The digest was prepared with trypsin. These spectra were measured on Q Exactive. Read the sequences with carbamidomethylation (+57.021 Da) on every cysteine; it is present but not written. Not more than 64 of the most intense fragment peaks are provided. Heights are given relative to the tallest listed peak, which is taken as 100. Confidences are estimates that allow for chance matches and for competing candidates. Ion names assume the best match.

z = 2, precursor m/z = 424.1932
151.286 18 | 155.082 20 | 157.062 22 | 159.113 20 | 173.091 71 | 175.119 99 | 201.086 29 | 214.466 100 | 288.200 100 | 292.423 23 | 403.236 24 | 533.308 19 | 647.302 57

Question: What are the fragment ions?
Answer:
  175.119 y(1) +R
  288.200 y(2) +L
  403.236 y(3) +D
  647.302 y(5) +ED
  201.086 b(2) +AE
  173.091 a(2)

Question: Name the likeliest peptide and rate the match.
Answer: AEEDDLR
Confidence: near certain
Competing matches: -

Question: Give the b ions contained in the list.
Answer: b2.

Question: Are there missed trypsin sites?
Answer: It has none.

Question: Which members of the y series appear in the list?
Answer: y1, y2, y3 and y5.

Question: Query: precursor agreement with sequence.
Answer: The m/z should be 424.1932 in theory, so the error is -0.1 ppm.